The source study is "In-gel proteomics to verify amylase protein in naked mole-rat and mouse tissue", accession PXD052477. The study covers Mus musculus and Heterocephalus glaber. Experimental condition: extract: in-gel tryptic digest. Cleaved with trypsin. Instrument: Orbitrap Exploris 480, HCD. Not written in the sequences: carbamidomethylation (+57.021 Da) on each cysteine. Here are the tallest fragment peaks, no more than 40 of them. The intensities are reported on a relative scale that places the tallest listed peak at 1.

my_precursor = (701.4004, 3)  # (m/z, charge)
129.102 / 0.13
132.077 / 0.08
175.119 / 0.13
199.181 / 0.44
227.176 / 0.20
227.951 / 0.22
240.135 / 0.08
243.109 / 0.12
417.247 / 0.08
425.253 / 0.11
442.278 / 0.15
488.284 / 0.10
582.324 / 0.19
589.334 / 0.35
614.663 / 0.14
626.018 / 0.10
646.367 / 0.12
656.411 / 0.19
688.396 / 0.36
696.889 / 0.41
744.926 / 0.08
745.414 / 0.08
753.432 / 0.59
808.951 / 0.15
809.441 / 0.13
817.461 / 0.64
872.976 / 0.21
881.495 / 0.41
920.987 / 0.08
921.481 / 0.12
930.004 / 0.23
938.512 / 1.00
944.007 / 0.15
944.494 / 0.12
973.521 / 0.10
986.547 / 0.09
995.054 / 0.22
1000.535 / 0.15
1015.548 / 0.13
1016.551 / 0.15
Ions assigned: 175.119 = y1, 442.278 = y4, 656.411 = y6, 646.367 = y11²⁺, 696.889 = y12²⁺, 753.432 = y13²⁺, 817.461 = y14²⁺, 881.495 = y15²⁺, 938.512 = y16²⁺, 995.054 = y17²⁺, 227.176 = b2, 425.253 = y4-NH3, 744.926 = y13-NH3²⁺, 808.951 = y14-NH3²⁺, 872.976 = y15-NH3²⁺, 930.004 = y16-NH3²⁺, 986.547 = y17-NH3²⁺, 199.181 = a2, 243.109 = internal NQ
Proposed sequence: ILNQQLTNHIRDTLPGLR
Match probability: 0.99
Modifications: none | Chemical formula: C91H156N30O27 | Error: +1.8 ppm | Cleavages seen: 10 of 17 | Precursor neutral mass: 2101.179 Da | Residues whose order the peaks leave open: N8-D12, T13-L14, P15-L17